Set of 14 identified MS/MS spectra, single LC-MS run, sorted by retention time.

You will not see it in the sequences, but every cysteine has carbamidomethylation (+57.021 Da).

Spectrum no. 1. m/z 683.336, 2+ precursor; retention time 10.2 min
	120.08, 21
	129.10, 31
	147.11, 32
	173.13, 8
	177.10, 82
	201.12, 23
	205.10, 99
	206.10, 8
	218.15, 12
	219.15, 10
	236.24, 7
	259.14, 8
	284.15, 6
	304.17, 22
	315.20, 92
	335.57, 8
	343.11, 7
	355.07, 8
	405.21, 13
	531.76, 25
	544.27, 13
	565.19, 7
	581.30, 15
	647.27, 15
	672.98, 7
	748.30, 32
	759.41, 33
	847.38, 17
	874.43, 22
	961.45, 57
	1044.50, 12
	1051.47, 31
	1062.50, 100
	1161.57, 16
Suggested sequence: GFVTSDSKNDPAK
Match confidence: 99%
Not ruled out: none in contention
Molecular formula: C58H92N16O22
Share of listed intensity explained: 84%
Annotated peaks:
120.08 → imm(F)
129.10 → y1-H2O
147.11 → y1
177.10 → a2
201.12 → y2-NH3
205.10 → b2
206.10 → b2 isotope
218.15 → y2
304.17 → b3
315.20 → y3
405.21 → b4
531.76 → y10++
544.27 → y5
581.30 → y11++
759.41 → y7
874.43 → y8
961.45 → y9
1044.50 → y10-H2O
1051.47 → b10
1062.50 → y10
1161.57 → y11

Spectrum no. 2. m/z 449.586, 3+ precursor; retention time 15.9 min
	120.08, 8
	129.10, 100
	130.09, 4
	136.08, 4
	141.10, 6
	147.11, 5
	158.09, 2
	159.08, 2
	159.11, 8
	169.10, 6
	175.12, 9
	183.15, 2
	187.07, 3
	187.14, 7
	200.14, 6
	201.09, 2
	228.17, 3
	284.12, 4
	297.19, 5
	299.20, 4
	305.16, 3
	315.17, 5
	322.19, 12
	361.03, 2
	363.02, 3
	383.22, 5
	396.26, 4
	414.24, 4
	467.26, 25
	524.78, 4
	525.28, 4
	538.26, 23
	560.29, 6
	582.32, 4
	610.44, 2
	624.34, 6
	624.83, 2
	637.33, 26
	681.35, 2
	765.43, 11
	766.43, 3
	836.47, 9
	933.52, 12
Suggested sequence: VKADPAKVSEFR
Match confidence: 99%
Not ruled out: none in contention
Molecular formula: C60H99N17O18
Share of listed intensity explained: 60%
Annotated peaks:
120.08 → imm(F)
141.10 → b3-H2O++
158.09 → y1-NH3
159.08 → internal-AD-CO
169.10 → internal-PA
175.12 → y1
187.07 → internal-AD
200.14 → internal-KA
228.17 → b2
284.12 → internal-ADP
297.19 → internal-PAK
299.20 → b3
305.16 → y2-NH3
315.17 → internal-KAD
322.19 → y2
383.22 → y6++
396.26 → internal-PAKV
414.24 → b4
467.26 → y8++
524.78 → y9++
525.28 → y9++ isotope
538.26 → y4
560.29 → y10++
582.32 → b6
624.34 → y11++
637.33 → y5
765.43 → y6
836.47 → y7
933.52 → y8

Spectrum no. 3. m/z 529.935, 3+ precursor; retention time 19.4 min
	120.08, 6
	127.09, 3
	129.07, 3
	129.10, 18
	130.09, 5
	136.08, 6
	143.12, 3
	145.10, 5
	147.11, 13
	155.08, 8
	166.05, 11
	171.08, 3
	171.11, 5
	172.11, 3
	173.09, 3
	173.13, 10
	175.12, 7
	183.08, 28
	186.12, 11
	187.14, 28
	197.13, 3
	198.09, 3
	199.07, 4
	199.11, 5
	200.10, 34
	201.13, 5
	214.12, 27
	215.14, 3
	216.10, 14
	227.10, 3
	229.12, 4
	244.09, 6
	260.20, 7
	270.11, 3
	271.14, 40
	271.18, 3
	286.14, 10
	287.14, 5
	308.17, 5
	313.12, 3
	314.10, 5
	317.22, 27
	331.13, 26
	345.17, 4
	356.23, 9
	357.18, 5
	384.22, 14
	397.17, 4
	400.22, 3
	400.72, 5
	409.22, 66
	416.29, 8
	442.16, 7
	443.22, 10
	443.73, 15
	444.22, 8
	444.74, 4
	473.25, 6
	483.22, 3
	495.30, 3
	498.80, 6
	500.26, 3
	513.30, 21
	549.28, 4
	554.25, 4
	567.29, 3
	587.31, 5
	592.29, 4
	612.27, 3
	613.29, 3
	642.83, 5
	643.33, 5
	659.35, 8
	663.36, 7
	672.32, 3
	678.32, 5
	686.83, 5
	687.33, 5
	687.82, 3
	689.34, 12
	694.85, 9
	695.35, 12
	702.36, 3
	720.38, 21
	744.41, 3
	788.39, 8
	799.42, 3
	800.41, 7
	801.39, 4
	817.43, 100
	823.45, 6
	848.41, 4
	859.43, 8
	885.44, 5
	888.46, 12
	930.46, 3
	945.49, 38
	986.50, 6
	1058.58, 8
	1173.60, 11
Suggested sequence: AQSQDLGAPGSCLRK
Match confidence: 99%
Not ruled out: none in contention
Molecular formula: C64H110N22O23S
Share of listed intensity explained: 52%
Annotated peaks:
127.09 → internal-PG-CO
129.07 → internal-GA
129.10 → y1-H2O
130.09 → y1-NH3
143.12 → internal-LG-CO
147.11 → y1
155.08 → internal-PG
171.11 → internal-LG
172.11 → a2
183.08 → b2-NH3
198.09 → internal-QS-H2O
200.10 → b2
216.10 → internal-QS
229.12 → internal-DL
244.09 → internal-QD
270.11 → b3-NH3
286.14 → internal-DLG
287.14 → b3
313.12 → internal-SQD-H2O
331.13 → internal-SQD
357.18 → internal-QDL
400.22 → y7-H2O++
409.22 → y7++
444.74 → y8++
473.25 → y9++
587.31 → y11++
663.36 → y5
694.85 → y13++
695.35 → y13++ isotope
720.38 → y6
799.42 → y7-H2O
800.41 → y7-NH3
817.43 → y7
888.46 → y8
945.49 → y9
1058.58 → y10
1173.60 → y11

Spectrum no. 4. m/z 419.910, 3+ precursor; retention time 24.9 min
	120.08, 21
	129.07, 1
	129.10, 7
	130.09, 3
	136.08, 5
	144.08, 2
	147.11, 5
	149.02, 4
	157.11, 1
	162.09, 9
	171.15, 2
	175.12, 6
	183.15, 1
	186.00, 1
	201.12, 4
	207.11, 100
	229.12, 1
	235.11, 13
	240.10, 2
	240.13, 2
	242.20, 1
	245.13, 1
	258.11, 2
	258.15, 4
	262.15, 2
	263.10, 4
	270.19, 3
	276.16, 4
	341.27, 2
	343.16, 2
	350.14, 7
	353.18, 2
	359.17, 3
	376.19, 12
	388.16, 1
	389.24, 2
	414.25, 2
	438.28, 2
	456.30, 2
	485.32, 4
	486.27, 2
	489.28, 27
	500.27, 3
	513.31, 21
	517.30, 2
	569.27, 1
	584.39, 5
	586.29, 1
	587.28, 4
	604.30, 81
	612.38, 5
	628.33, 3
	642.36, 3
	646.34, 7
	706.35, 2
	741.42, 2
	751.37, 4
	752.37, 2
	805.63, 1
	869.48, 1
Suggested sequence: RLVSGVEQIEK
Match confidence: 99%
Not ruled out: none in contention
Molecular formula: C54H96N16O18
Share of listed intensity explained: 20%
Annotated peaks:
129.10 → y1-H2O
130.09 → y1-NH3
147.11 → y1
242.20 → a2
258.15 → y2-H2O
270.19 → b2
276.16 → y2
341.27 → a3
389.24 → y3
438.28 → b4-H2O
456.30 → b4
485.32 → a5
500.27 → y4-NH3
513.31 → b5
517.30 → y4
584.39 → a6
612.38 → b6
628.33 → y5-H2O
646.34 → y5
741.42 → b7
869.48 → b8

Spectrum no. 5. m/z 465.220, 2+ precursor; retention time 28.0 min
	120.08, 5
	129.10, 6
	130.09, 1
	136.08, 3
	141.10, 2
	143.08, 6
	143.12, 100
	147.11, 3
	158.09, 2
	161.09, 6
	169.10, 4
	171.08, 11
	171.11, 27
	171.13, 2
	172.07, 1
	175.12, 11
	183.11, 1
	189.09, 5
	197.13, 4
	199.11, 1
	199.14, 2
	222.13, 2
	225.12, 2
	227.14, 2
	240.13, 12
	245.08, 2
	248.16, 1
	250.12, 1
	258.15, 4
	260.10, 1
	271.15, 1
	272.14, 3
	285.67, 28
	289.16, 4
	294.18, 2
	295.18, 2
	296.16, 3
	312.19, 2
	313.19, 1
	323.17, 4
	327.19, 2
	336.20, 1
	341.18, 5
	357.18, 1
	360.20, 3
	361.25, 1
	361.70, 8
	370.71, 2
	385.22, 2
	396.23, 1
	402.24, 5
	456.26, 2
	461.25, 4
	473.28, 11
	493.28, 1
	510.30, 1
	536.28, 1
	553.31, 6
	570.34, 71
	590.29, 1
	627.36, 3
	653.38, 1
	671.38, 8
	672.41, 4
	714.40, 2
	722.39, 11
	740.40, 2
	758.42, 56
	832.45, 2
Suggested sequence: (pyro)-QLDETANR
Match confidence: 90%
Not ruled out: none in contention
Molecular formula: C37H60N12O16
Share of listed intensity explained: 7%
Annotated peaks:
158.09 → y1-NH3
175.12 → y1
197.13 → a2
222.13 → y4-H2O++
225.12 → b2
272.14 → y2-NH3
289.16 → y2
360.20 → y3
461.25 → y4
590.29 → y5

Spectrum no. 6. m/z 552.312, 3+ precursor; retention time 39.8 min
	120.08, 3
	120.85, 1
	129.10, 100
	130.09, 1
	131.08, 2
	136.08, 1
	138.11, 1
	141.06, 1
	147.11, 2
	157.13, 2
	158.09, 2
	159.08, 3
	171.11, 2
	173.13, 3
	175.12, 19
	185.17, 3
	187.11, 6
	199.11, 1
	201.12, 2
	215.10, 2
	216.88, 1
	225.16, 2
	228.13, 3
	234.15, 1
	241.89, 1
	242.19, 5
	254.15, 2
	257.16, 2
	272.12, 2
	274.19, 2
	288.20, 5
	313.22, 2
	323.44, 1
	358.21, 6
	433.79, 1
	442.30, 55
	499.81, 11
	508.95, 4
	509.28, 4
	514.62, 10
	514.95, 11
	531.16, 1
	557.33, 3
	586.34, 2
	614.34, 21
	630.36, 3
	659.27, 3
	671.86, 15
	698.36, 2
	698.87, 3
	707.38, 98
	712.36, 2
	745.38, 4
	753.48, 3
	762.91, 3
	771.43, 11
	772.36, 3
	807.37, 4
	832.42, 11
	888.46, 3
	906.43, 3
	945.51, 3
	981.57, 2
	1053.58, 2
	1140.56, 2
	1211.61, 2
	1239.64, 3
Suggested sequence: LKADNDDLRVQLVR
Match confidence: 99%
Not ruled out: none in contention
Molecular formula: C70H123N23O23
Share of listed intensity explained: 57%
Annotated peaks:
158.09 → y1-NH3
175.12 → y1
225.16 → b2-NH3
228.13 → internal-VQ
242.19 → b2
257.16 → y2-NH3
274.19 → y2
313.22 → b3
433.79 → y7-NH3++
442.30 → y7++
499.81 → y8++
514.62 → y13+++
514.95 → y13+++ isotope
557.33 → y9++
614.34 → y10++
671.86 → y11++
698.87 → y12-NH3++
707.38 → y12++
753.48 → y6-NH3
762.91 → y13-NH3++
771.43 → y13++
772.36 → b7
981.57 → y8-NH3

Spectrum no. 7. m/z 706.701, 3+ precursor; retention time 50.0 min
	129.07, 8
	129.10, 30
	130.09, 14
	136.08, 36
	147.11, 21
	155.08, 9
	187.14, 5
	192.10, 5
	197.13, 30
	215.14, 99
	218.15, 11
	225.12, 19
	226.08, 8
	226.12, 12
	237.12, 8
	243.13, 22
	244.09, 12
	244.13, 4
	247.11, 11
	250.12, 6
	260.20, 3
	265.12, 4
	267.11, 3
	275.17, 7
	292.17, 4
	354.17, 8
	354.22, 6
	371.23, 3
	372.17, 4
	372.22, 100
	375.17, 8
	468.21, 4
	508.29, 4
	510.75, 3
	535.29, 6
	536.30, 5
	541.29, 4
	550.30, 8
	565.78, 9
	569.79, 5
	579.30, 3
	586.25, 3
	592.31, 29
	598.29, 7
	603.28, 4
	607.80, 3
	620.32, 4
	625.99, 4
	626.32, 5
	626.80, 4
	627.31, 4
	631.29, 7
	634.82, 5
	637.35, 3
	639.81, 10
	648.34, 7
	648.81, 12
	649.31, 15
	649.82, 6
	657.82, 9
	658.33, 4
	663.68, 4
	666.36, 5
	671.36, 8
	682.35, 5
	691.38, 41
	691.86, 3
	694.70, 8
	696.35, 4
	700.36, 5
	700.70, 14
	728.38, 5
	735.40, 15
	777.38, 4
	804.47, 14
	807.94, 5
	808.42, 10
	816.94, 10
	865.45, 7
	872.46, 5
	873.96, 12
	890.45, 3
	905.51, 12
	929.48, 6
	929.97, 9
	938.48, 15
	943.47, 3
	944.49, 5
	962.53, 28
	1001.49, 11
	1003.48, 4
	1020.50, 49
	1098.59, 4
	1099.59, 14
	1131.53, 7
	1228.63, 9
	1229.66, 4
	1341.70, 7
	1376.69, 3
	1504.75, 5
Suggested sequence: ELENYKLEHGTIVGYPGAK
Match confidence: 99%
Not ruled out: none in contention
Molecular formula: C96H148N24O30
Share of listed intensity explained: 72%
Annotated peaks:
129.07 → internal-GA
129.10 → y1-H2O
130.09 → y1-NH3
136.08 → imm(Y)
147.11 → y1
155.08 → internal-PG
215.14 → a2
218.15 → y2
225.12 → b2-H2O
226.08 → internal-EN-H2O
226.12 → internal-PGA
243.13 → b2
244.09 → internal-EN
267.11 → internal-EH
275.17 → y3
292.17 → internal-YK
354.17 → b3-H2O
354.22 → y4-H2O
371.23 → internal-KLE
372.17 → b3
372.22 → y4
375.17 → internal-GYPG
468.21 → b4-H2O
508.29 → internal-KLEH
535.29 → y5
541.29 → y11-H2O++
550.30 → y11++
592.31 → y6
598.29 → b10-H2O++
625.99 → y17+++
648.81 → b11-H2O++
649.31 → b11-NH3++
657.82 → b11++
663.68 → y18+++
671.36 → y13++
691.38 → y7
700.70 → precursor-H2O+++
735.40 → y14++
777.38 → b6
804.47 → y8
807.94 → y15-H2O++
808.42 → y15-NH3++
816.94 → y15++
865.45 → y16-NH3++
872.46 → b7-H2O
890.45 → b7
905.51 → y9
929.48 → y17-H2O++
929.97 → y17-NH3++
938.48 → y17++
962.53 → y10
1001.49 → b8-H2O
1099.59 → y11
1228.63 → y12

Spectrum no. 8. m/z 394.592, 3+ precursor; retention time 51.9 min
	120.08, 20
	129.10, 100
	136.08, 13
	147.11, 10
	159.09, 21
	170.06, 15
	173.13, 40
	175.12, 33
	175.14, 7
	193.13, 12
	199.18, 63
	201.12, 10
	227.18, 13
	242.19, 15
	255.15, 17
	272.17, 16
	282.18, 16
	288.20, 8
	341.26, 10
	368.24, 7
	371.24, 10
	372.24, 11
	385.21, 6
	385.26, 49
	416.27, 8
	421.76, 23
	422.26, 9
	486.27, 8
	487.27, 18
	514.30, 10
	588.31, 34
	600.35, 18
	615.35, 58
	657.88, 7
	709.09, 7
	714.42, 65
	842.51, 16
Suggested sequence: LLLKVTEPIR
Match confidence: 99%
Not ruled out: none in contention
Molecular formula: C55H100N14O14
Share of listed intensity explained: 53%
Annotated peaks:
173.13 → internal-VT-CO
175.12 → y1
193.13 → y3++
199.18 → a2
201.12 → internal-VT
227.18 → b2
242.19 → internal-LK
288.20 → y2
341.26 → internal-LKV
385.26 → y3
421.76 → y7++
514.30 → y4
615.35 → y5
714.42 → y6
842.51 → y7

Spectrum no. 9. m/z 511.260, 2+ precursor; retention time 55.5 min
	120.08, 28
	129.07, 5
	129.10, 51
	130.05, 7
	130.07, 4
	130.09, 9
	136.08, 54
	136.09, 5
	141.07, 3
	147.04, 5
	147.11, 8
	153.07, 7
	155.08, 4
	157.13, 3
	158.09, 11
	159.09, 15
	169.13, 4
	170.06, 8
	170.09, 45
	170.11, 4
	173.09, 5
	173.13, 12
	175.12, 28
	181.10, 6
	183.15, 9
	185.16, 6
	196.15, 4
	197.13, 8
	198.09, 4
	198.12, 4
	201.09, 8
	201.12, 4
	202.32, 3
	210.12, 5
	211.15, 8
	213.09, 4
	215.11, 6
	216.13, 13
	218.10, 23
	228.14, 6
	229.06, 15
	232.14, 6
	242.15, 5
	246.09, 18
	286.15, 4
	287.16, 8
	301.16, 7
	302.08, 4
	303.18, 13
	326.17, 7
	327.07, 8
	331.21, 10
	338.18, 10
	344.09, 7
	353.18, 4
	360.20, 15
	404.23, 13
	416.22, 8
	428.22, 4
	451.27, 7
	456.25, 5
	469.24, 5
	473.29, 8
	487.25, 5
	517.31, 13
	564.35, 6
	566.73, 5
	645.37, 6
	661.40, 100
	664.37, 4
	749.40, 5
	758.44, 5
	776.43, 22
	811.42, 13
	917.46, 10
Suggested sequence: NMDPLIYR
Match confidence: 99%
Not ruled out: none in contention
Molecular formula: C45H72N12O13S
Share of listed intensity explained: 38%
Annotated peaks:
136.08 → imm(Y)
158.09 → y1-NH3
175.12 → y1
218.10 → a2
229.06 → b2-NH3
246.09 → b2
326.17 → internal-DPL
331.21 → y5++
338.18 → y2
344.09 → b3-NH3
451.27 → y3
564.35 → y4
661.40 → y5
776.43 → y6

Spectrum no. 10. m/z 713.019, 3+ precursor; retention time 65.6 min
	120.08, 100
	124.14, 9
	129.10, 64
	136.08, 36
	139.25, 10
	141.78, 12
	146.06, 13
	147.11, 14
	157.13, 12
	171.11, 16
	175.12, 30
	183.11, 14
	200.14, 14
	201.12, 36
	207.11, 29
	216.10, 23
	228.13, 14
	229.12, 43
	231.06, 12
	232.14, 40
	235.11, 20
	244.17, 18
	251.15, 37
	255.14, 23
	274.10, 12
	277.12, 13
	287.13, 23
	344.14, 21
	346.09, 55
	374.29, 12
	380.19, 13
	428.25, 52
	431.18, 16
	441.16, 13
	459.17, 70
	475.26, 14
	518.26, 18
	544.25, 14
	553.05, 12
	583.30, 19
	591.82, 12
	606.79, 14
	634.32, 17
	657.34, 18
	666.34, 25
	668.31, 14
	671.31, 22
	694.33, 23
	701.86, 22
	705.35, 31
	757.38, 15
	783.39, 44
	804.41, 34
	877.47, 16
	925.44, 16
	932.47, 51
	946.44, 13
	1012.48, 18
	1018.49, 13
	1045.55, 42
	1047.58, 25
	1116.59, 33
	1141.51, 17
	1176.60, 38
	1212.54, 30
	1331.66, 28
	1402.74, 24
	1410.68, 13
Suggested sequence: IDDDIYASQALQVTEKDGR
Match confidence: 99%
Not ruled out: none in contention
Molecular formula: C90H145N25O35
Share of listed intensity explained: 41%
Annotated peaks:
136.08 → imm(Y)
175.12 → y1
201.12 → a2
229.12 → b2
232.14 → y2
287.13 → internal-ASQ
344.14 → b3
346.09 → internal-DDD
459.17 → b4
475.26 → y4
657.34 → y12-H2O++
666.34 → y12++
701.86 → y13++
705.35 → y6
783.39 → y14++
804.41 → y7
932.47 → y8
1012.48 → y18++
1045.55 → y9
1116.59 → y10

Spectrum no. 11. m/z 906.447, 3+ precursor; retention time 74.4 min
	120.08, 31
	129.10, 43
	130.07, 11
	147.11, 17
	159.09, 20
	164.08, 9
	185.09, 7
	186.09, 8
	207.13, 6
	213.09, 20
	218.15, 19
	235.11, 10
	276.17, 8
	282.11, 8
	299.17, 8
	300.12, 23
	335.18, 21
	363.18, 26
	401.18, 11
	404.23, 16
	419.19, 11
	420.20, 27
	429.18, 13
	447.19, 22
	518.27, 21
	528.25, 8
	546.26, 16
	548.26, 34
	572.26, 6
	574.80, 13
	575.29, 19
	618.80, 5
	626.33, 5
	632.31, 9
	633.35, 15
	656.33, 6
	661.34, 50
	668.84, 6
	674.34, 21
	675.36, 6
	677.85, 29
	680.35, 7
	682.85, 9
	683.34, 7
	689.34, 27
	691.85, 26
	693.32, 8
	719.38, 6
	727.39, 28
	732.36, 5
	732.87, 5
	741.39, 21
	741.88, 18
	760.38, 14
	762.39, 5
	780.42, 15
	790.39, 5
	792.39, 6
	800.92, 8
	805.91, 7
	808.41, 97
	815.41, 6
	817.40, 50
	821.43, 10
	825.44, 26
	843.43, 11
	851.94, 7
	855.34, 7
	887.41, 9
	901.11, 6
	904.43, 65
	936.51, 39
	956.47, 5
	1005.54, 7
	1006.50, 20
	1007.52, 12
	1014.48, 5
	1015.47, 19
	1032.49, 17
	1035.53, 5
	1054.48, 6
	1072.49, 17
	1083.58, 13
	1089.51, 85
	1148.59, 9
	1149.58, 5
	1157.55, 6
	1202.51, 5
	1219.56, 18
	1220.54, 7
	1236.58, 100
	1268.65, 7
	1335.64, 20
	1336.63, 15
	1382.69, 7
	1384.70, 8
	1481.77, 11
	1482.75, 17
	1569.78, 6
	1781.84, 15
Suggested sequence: AGPHGQLFKPDSFVFGQSGAGNNWAK
Match confidence: 99%
Not ruled out: none in contention
Molecular formula: C124H177N35O35
Share of listed intensity explained: 74%
Annotated peaks:
120.08 → imm(F)
129.10 → y1-H2O
147.11 → y1
159.09 → imm(W)
185.09 → internal-PD-CO
186.09 → internal-GQ
213.09 → internal-PD
218.15 → y2
235.11 → internal-SF
276.17 → internal-FK
282.11 → internal-PDS-H2O
299.17 → internal-GQL
300.12 → internal-PDS
335.18 → a4
363.18 → b4
404.23 → y3
420.20 → b5
447.19 → internal-PDSF
518.27 → y4
546.26 → internal-PDSFV
548.26 → b6
574.80 → b11++
618.80 → y12++
632.31 → y5
661.34 → b7
680.35 → internal-PHGQLF
682.85 → b13-H2O++
683.34 → b13-NH3++
689.34 → y6
691.85 → b13++
693.32 → internal-PDSFVF
732.87 → b14-NH3++
741.39 → b14++
760.38 → y7
780.42 → a8
790.39 → b8-H2O
805.91 → b15-H2O++
808.41 → b8
817.40 → y8
843.43 → b16++
887.41 → y9-NH3
904.43 → y9
936.51 → b9
1006.50 → b20-NH3++
1014.48 → y10-H2O
1015.47 → y10-NH3
1032.49 → y10
1072.49 → y11-NH3
1089.51 → y11
1148.59 → b11
1149.58 → y21++
1157.55 → b23++
1219.56 → y12-NH3
1236.58 → y12
1335.64 → y13
1382.69 → b13
1481.77 → b14
1781.84 → y17

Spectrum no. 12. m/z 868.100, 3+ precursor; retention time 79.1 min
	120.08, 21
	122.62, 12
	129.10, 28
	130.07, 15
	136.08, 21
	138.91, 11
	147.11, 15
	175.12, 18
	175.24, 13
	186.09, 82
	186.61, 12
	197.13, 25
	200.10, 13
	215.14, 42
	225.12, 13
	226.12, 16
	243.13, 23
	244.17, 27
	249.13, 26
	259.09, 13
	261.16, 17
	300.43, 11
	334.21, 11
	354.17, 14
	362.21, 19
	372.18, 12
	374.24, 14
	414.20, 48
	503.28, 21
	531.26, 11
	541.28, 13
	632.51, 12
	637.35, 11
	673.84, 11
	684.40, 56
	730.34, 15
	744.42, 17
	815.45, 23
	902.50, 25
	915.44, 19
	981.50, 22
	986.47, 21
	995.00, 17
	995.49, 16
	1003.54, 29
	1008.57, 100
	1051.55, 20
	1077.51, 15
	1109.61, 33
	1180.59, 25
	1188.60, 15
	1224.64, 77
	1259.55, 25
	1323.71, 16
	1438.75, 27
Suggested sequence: ELEELSERLDEAGGATSAQIELNK
Match confidence: 99%
Not ruled out: none in contention
Molecular formula: C108H180N30O44
Share of listed intensity explained: 38%
Annotated peaks:
129.10 → y1-H2O
147.11 → y1
186.09 → internal-AGG
215.14 → a2
225.12 → b2-H2O
243.13 → b2
261.16 → y2
354.17 → b3-H2O
372.18 → b3
374.24 → y3
503.28 → y4
541.28 → b9-H2O++
744.42 → y6
815.45 → y7
902.50 → y8
986.47 → b8
995.00 → y19++
1003.54 → y9
1051.55 → y20++
1180.59 → y22++
1188.60 → y12

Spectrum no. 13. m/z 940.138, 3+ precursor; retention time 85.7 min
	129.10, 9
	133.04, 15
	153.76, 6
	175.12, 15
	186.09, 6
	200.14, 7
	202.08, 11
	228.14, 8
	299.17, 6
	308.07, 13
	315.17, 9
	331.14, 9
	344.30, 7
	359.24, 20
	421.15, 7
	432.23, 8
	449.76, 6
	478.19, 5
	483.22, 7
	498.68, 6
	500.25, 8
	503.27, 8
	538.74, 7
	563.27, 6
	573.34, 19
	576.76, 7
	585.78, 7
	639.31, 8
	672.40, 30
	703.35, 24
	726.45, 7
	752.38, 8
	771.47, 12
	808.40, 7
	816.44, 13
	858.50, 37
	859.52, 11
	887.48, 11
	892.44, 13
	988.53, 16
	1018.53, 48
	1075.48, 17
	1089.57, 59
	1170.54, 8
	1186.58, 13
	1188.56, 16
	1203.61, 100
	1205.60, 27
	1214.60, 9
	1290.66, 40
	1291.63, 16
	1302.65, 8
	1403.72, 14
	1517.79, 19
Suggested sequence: EGTDTSQGKGQLVSNINACSVVVDAIR
Match confidence: 85%
Not ruled out: other (15%)
Molecular formula: C115H196N36O44S
Share of listed intensity explained: 55%
Annotated peaks:
133.04 → imm(C(cam))
175.12 → y1
186.09 → internal-QG
200.14 → internal-NI-CO
202.08 → internal-SN
228.14 → internal-NI
299.17 → internal-GQL
315.17 → internal-SNI
359.24 → y3
573.34 → y5
672.40 → y6
771.47 → y7
808.40 → b16++
858.50 → y8
892.44 → b18-NH3++
1018.53 → y9
1089.57 → y10
1186.58 → y11-NH3
1203.61 → y11
1517.79 → y14
Further peaks fit a co-eluting peptide: AVCM(ox)LSNTTAIAEAWAR, charge 2, m/z 940.95; its peaks: b3 331.14, y3 432.23, y4 503.27, y6 703.35, y7 816.44, y13 1403.72

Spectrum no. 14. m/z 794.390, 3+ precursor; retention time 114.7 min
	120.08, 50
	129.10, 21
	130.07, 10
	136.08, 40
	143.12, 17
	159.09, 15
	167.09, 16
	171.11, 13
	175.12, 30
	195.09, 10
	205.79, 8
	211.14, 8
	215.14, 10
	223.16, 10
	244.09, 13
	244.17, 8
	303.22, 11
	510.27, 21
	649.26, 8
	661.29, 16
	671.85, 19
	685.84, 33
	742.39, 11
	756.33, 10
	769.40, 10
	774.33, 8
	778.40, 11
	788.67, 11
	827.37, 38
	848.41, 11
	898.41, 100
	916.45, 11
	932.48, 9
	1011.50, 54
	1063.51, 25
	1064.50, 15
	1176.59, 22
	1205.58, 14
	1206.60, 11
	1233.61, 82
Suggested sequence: DSTDLRDLFIGHIAAM(ox)DTFAR
Match confidence: 90%
Not ruled out: none in contention
Molecular formula: C103H161N29O34S
Share of listed intensity explained: 64%
Annotated peaks:
120.08 → imm(F)
143.12 → internal-IG-CO
167.09 → internal-GH-CO
171.11 → internal-IG
175.12 → y1
195.09 → internal-GH
685.84 → b12++
742.39 → b13++
756.33 → y6
827.37 → y7
898.41 → y8
916.45 → b8
1011.50 → y9
1063.51 → b9
1176.59 → b10
1205.58 → y11
1233.61 → b11

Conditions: Digested with trypsin. Run on Q Exactive HF.